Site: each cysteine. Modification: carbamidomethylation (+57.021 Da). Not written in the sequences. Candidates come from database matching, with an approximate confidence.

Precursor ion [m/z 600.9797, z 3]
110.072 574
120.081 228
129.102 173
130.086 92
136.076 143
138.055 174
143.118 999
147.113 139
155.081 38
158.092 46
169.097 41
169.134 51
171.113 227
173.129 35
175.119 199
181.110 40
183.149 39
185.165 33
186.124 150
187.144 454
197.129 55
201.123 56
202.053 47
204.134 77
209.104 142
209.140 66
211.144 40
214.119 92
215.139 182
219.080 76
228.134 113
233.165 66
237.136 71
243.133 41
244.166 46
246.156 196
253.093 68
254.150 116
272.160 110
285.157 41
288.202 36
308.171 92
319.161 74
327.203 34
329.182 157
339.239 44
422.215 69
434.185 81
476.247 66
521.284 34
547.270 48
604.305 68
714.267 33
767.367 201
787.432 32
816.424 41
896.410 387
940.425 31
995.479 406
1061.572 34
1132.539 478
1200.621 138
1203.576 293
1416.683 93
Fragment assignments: y1 +R 175.119 | y2 +A 246.156 | y4 +TE 476.247 | y5 +Q 604.305 | y6 +Y 767.367 | y7 +E 896.410 | y8 +V 995.479 | y9 +H 1132.539 | y10 +A 1203.576 | y12 +NV 1416.683 | b2 +GI 171.113 | b3 +T 272.160 | y1-17 158.092 | b3-18 254.150 | a2 143.118 | a3 244.166 | AH-28 internal 181.110 | NV-28 internal 186.124 | IT-28 internal 187.144 | IT-18 internal 197.129 | AH internal 209.104 | HV-28 internal 209.140 | NV internal 214.119 | IT internal 215.139 | IN internal 228.134 | HV internal 237.136 | NVA internal 285.157 | VAH internal 308.171 | INV internal 327.203 | TIN internal 329.182 | NVAH internal 422.215 | H immonium 110.072 | Y immonium 136.076
Matches: {"GITINVAHVEYQTEAR": "99%"}
PTMs: none | Molecular formula: C78H125N23O26 | Precursor error: +0.4 ppm | Matched intensity: 75% | Cleavages seen: 12 of 15

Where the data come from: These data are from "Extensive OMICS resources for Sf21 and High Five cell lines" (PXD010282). The study covers Spodoptera frugiperda and Trichoplusia ni. Conditions of this sample: strain: Sf21; material: cells; extract: tryptic peptides, high pH reversed-phase prefractionated; method: MaxQuant Andromeda peak list, HCD FTMS. Digest: trypsin. The peak lists were processed by MaxQuant, which moves fragments of known charge to their 1+ m/z.